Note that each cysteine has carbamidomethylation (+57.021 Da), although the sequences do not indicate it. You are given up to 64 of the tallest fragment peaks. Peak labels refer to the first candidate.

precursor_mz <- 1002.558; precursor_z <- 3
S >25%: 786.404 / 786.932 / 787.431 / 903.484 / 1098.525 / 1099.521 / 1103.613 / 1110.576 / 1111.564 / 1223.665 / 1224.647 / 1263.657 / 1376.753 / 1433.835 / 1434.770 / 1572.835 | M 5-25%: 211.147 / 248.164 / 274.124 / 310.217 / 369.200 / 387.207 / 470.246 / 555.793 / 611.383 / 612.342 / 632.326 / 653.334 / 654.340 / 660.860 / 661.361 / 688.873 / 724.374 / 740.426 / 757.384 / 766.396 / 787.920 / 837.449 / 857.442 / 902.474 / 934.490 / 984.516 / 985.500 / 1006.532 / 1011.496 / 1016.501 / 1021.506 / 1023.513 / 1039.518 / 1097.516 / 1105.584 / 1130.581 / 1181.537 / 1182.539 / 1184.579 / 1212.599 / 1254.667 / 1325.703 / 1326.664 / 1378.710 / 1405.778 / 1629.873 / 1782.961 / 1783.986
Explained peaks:
- y2, 248.164
- internal-IPV, 310.217
- b3-18, 369.200
- b3, 387.207
- internal-PVIC, 470.246
- b10(2+), 555.793
- y5, 611.383
- y10(2+), 632.326
- b12(2+), 660.860
- b12(2+) 13C, 661.361
- y11(2+), 688.873
- y6, 740.426
- y13(2+), 786.932
- y13(2+) 13C, 787.431
- b8, 902.474
- y7, 903.484
- b9-18, 1021.506
- b9, 1039.518
- y9, 1103.613
- b10, 1110.576
- b11, 1223.665
- y10, 1263.657
- y11, 1376.753
- y13, 1572.835
- b15, 1629.873
- y15, 1782.961
Best match: VTWLAETTHALPIPVICVTYEHLITK
Match confidence: near certain
Chemical formula: C140H221N33O38S
Explained intensity: 50%
Bonds covered: 14 of 25
Protein's organism: Homo sapiens
Order taken from the database: V1-W3, L4-T8, P14-V15, V18-T19, H22-I24, T25-K26

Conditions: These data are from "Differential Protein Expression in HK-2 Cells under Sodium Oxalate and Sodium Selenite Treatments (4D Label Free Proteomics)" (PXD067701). Species: Homo sapiens. Urea lysis, FASP trypsin digestion; nanoLC (EASY nLC 1200, 30 cm C18, 150 min gradient) on Q Exactive HF-X, data-dependent acquisition, HCD top 60. The sample: strain: HK-2; material: cells. Protease used: trypsin. Fragmentation | HCD.